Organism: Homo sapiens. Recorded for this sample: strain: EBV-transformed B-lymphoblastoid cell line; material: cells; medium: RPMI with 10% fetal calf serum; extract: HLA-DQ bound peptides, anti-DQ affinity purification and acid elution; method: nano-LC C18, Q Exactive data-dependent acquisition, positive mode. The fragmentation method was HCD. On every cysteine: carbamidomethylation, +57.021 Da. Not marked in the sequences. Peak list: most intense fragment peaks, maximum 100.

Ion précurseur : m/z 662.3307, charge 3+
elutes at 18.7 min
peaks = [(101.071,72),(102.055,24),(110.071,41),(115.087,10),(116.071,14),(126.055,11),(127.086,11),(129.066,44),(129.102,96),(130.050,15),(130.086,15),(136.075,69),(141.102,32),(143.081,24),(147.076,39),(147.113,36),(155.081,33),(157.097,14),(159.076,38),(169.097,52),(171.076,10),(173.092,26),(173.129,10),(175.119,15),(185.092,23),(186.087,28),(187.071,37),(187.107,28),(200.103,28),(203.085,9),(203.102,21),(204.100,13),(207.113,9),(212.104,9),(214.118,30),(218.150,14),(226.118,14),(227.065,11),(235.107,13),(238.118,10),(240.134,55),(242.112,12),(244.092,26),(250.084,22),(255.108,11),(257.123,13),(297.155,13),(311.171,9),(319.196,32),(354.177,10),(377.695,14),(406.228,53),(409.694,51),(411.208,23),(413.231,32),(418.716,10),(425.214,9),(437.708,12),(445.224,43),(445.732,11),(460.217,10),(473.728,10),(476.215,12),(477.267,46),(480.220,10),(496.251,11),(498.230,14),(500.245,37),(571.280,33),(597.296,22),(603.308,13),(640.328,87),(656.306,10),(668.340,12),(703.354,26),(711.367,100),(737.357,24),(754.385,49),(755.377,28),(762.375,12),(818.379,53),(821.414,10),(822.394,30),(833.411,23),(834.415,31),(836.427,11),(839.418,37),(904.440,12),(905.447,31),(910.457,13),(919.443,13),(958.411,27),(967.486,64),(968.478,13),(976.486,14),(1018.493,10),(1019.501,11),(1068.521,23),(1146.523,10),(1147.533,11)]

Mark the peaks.
- 147.113: y1+ +K
- 218.150: y2+ +A
- 319.196: y3+ +T
- 406.228: y4+ +S
- 477.267: y5+ +A
- 640.328: y6+ +Y
- 711.367: y7+ +A
- 839.418: y8+ +Q
- 910.457: y9+ +A
- 967.486: y10+ +G
- 1068.521: y11+ +T
- 703.354: b6+
- 818.379: b7+ +D
- 409.694: b7++
- 1018.493: b9+ +VT
- 129.102: y1-H2O+
- 130.086: y1-NH3+
- 821.414: y8-H2O+
- 822.394: y8-NH3+
- 411.208: y8-H2O++
- 255.108: b2-NH3+
- 754.385: b7-CH4SO+
- 257.123: int(GAQ)
- 101.071: imm(Q)
- 136.075: imm(Y)
- 1019.501: b9+ M+1

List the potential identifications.
  DRKM[Oxidation]VGDVTGAQAYASTAK, 99%

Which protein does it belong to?
Interferon-induced transmembrane protein 2 (IFITM2, Q01629), residues 85 to 103; it is shared, with other genes numbering 2.

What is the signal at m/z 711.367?
The m/z 711.367 peak is y7+, meaning the last 7 residues (AYASTAK), charge 1+.

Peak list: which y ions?
y1, y2, y3, y4, y5, y6, y7, y8, y9, y10 and y11.